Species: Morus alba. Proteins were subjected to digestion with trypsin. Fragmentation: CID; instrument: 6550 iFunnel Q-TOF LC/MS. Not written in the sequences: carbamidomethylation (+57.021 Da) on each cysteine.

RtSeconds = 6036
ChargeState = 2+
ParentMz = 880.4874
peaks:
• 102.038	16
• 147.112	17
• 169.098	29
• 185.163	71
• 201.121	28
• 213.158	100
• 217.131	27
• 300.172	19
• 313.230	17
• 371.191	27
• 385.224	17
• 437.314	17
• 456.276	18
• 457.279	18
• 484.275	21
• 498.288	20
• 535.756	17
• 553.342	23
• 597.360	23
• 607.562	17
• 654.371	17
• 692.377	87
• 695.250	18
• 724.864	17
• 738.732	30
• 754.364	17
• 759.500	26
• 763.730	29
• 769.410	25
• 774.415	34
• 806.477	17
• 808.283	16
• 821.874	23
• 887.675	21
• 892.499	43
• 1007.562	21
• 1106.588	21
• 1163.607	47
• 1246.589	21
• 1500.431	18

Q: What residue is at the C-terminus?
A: Lysine, symbol K.

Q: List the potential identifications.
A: VLVDGLGDVSIPMFGLK (0.99)

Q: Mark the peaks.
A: 147.112 y1 | 692.377 y6 | 892.499 y8 | 1106.588 y10 | 1163.607 y11 | 724.864 y14(2+) | 774.415 y15(2+) | 213.158 b2 | 484.275 b5 | 597.360 b6 | 654.371 b7 | 769.410 b8 | 185.163 a2 | 201.121 int(SI)

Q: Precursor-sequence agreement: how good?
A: Error +0.7 ppm vs. calculated m/z 880.4868.

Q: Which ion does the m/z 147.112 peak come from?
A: mz=147.112; ion=y1; description=the last residue (K), charge 1+